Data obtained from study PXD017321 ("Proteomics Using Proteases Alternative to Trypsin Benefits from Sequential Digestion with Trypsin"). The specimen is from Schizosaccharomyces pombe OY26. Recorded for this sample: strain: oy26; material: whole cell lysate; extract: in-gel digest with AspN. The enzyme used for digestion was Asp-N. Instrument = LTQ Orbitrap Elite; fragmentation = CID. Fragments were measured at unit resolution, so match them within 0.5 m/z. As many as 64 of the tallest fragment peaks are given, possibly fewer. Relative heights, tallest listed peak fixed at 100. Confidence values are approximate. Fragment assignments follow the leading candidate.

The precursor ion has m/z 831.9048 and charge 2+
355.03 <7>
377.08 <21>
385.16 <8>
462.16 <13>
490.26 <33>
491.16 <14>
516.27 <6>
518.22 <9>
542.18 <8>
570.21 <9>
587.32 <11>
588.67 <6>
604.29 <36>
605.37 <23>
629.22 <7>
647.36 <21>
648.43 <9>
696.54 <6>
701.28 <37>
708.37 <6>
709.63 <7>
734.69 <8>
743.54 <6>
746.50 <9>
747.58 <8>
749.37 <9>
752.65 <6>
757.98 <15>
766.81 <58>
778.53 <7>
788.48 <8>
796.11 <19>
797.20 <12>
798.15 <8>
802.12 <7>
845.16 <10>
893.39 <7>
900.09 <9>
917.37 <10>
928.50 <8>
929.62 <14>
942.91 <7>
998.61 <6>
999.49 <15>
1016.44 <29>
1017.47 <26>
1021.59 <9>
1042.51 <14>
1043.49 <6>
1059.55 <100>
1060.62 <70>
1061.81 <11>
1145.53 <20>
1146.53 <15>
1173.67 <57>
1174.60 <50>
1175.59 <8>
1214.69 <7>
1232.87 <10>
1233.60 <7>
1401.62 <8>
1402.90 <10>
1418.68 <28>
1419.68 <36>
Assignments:
518.22: y4
647.36: y5
746.50: y6
1059.55: y9
1173.67: y10
377.08: b3
490.26: b4
604.29: b5
701.28: b6
917.37: b8
1016.44: b9
1145.53: b10
1418.68: b12
587.32: b5-NH3
998.61: b9-H2O
999.49: b9-NH3
1214.69: b11-H2O
1401.62: b12-NH3
462.16: a4
491.16: b4 13C
648.43: y5 13C
1060.62: y9 13C
1146.53: b10 13C
1174.60: y10 13C
Suggested sequence: DFNINPESVESWLL
Assignment confidence: secure
Mods: none
Formula: C76H111N17O25
Bond coverage: 8 of 13
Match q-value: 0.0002